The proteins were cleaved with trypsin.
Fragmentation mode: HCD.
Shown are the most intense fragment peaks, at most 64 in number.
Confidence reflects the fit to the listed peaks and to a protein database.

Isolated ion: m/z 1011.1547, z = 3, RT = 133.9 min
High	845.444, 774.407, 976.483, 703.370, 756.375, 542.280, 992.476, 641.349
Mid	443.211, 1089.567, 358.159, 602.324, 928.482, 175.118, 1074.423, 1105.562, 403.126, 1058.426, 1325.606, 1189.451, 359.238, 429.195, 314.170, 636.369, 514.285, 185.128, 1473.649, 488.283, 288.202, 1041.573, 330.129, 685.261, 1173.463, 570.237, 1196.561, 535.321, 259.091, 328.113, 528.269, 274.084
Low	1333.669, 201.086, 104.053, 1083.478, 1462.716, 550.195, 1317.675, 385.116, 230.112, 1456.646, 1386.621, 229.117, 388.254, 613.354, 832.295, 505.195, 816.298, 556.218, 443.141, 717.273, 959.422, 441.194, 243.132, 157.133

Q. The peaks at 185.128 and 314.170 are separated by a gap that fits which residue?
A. The difference is 129.042, which corresponds to glutamate (E), residue mass 129.043.

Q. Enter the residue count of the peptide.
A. The peptide is 27 residues long.

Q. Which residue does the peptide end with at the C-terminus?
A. Arginine, i.e. R.

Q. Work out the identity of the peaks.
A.
y8: 845.444
y7: 774.407
y6: 703.370
b7: 756.375
b5: 542.280
y9: 992.476
b6: 641.349
b4: 443.211
internal EEV: 358.159
y5: 602.324
y9-CH4SO: 928.482
y1: 175.118
y10: 1105.562
b12: 1325.606
y3: 359.238
internal AEEV: 429.195
b3: 314.170
a5: 514.285
b2: 185.128
y4: 488.283
y2: 288.202
internal AEE: 330.129
internal PDDIE: 570.237
b11: 1196.561
internal EE: 259.091
internal DPD: 328.113
y12: 1333.669
internal AE: 201.086
Imm-M: 104.053
b10: 1083.478
y13: 1462.716
b13: 1456.646
internal EV: 229.117
a6: 613.354
internal DPDD: 443.141
internal PDDI: 441.194
internal IE: 243.132
a2: 157.133

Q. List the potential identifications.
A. LAEEVVDPDDIEMLEDLIM[Oxidation]AATNEALR
Chance of being right: 0.98

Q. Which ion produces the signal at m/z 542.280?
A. Identity of m/z 542.280: b5 - the first 5 residues (LAEEV), charge 1+.